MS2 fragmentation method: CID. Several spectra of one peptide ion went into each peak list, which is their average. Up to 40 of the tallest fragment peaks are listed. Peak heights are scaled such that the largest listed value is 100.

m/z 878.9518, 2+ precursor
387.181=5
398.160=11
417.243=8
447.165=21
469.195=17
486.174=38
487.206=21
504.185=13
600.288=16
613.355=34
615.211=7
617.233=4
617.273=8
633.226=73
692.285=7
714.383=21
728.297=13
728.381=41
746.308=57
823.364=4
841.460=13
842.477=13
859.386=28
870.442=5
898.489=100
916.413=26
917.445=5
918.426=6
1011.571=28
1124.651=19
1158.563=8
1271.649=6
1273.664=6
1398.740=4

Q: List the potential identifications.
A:
1. [+42.0106]-STESGELLGIDPVELR: very strong

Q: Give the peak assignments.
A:
387.181  int. SGEL
417.243  y3
447.165  b4
486.174  b5-H2O
504.185  b5
613.355  y5
615.211  b6-H2O
633.226  b6
728.297  b7-H2O
728.381  y6
746.308  b7
841.460  y7
842.477  y7 13C
859.386  b8
898.489  y8
916.413  b9
1011.571  y9
1124.651  y10

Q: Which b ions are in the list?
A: b4, b5, b6, b7, b8 and b9.